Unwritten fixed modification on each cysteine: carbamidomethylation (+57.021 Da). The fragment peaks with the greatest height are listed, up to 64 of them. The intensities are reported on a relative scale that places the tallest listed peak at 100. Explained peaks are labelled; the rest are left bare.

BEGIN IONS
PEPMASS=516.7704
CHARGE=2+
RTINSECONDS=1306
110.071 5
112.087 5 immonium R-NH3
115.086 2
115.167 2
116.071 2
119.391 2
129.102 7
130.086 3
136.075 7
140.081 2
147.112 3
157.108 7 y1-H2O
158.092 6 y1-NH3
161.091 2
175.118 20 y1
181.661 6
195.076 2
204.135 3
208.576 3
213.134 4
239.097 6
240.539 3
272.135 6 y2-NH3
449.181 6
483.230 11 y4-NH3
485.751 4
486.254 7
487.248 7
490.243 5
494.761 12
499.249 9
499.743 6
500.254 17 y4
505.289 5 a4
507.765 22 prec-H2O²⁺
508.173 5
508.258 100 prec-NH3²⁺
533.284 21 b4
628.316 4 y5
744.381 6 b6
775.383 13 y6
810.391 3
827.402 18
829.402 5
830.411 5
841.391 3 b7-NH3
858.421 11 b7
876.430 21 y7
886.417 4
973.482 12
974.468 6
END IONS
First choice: RTFQPNNR, probability 99%
Modifications: none; Calculated monoisotopic mass: 1031.5261 Da; Mass error: +0.2 ppm; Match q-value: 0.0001; From protein: Large ribosomal subunit protein bL34 (rpmH, P9WH93); Location: 6-13; Taxon: Mycobacterium tuberculosis

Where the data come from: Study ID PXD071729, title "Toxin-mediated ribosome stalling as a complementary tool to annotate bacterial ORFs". The biological material was derived from Mycobacterium tuberculosis H37Rv. The enzyme used for digestion was trypsin. Mass spectrometer: Orbitrap Eclipse.